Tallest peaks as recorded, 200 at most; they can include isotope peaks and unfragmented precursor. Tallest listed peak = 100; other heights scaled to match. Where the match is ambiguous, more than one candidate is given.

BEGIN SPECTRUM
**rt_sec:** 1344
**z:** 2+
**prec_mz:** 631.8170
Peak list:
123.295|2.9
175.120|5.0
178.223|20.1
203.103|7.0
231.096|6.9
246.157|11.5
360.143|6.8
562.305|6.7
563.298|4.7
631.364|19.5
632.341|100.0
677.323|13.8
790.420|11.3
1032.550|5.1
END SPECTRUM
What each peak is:
- y1 +R, 175.120
- y5, 562.305
- y6 +D, 677.323
- y7 +L, 790.420
- y9 +EL, 1032.550
- b2 +TE, 231.096
- b3 +E, 360.143
- a2, 203.103
Sequence: TEELLDATTNR
Confidence in the match: confident, 99%
Modified residues: none
Calculated mass: 1261.6150 Da
Share of listed intensity explained: 28%
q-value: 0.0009
Observed mass: 1261.619 Da
Residues the ladder does not order: T1-E2, A7-N10

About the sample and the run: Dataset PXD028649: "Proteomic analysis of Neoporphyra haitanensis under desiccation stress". The sample is from Pyropia haitanensis. Sample details: material: thalli; treatment: hydrated (control). Peptides were produced with trypsin as the protease. How were the spectra acquired? On Orbitrap Fusion Lumos, using HCD.